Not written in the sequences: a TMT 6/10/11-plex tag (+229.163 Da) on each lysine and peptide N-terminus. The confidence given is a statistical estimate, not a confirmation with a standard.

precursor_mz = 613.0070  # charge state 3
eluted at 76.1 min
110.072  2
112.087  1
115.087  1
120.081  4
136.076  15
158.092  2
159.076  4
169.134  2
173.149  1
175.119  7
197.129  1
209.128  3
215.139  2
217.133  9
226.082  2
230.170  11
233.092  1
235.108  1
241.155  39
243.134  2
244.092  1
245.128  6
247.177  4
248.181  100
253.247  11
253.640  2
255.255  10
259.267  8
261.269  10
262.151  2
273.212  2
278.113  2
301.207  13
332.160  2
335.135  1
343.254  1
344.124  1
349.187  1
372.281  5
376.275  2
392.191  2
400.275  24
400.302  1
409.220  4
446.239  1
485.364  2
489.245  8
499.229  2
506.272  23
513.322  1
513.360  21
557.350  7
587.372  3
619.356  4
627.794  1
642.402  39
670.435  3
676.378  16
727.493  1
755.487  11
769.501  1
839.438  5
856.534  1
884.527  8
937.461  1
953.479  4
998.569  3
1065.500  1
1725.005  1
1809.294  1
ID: AVIELENYGLPFSR [99%]
PTMs: only the fixed ones
Formula: C82[13C]4H134N19[15N]O24
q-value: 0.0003
Neutral mass: 1835.999 Da
Annotation:
175.12 y1
262.15 y2
409.22 y3
506.27 y4
253.64 y4^2+
619.36 y5
676.38 y6
839.44 y7
953.48 y8
301.21 b1
400.28 b2
513.36 b3
642.40 b4
755.49 b5
884.53 b6
998.57 b7
158.09 y1-17
245.13 y2-17
392.19 y3-17
489.25 y4-17
1065.50 y9-17
273.21 a1
372.28 a2
485.36 a3
727.49 a5
856.53 a6
215.14 internal IE-28
226.08 internal EN-18
235.11 internal FS
243.13 internal IE
244.09 internal EN
278.11 internal NY
332.16 internal PFS
335.14 internal NYG
112.09 immonium R-17
120.08 immonium F
136.08 immonium Y
230.17 tag ion

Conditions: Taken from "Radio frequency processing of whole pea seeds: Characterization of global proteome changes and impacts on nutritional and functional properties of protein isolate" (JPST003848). Sample from Lathyrus oleraceus subsp. oleraceus. Experimental condition: material: seed protein isolate. The proteins had been digested by trypsin. What were the spectra measured on? Q Exactive.